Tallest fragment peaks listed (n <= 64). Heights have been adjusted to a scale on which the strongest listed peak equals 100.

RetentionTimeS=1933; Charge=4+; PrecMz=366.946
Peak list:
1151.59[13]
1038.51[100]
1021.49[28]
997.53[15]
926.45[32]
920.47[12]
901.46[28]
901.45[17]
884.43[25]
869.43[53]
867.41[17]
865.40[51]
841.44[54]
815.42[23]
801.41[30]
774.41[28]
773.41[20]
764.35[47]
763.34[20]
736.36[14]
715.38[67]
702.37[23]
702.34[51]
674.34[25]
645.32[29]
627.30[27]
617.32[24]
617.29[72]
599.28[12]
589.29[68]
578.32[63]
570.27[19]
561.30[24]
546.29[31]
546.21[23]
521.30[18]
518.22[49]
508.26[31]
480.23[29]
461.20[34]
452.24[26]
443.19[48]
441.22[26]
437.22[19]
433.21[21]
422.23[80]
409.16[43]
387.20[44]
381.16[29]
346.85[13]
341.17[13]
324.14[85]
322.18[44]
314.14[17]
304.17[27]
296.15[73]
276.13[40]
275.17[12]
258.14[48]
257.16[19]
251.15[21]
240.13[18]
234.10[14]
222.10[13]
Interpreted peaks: 257.16 = y2-H2O, 258.14 = y2-NH3, 275.17 = y2, 322.18 = internal AIH, 346.85 = y8^3+, 381.16 = internal WHG, 422.23 = y3, 437.22 = internal IHW, 441.22 = internal HGVF, 461.20 = internal HWH, 480.23 = internal WHGV, 508.26 = internal AIHW, 518.22 = internal HWHG, 521.30 = y4, 546.29 = b5-H2O, 561.30 = y5-NH3, 578.32 = y5, 715.38 = y6, 869.43 = b7-H2O, 884.43 = y7-NH3, 901.46 = y7, 926.45 = b8-H2O, 1021.49 = y8-NH3, 1038.51 = y8, 1151.59 = y9
Best candidate: ELAIHWHGVFQK - 99%
Formula: C70H101N19O16 | Backbone bonds with an ion: 8 of 11 | Neutral mass: 1463.755 Da | Specificity: one end was not made by the enzyme | Order not shown by the fragments: E1-A3, Q11-K12

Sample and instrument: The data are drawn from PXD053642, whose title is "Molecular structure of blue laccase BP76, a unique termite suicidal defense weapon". Taxon: Neocapritermes taracua. The study determines the structure of the native blue laccase BP76 that termite workers store externally for suicidal colony defence. A single LC-MS/MS run of digested purified protein was used to characterise the modification product of a K189–C292 crosslink and to confirm suspected sequence mutations. Conditions of this sample: material: purified blue laccase BP76 protein; extract: LysC and trypsin digest. Proteins were cut into peptides with trypsin. Acquisition was done on timsTOF SCP.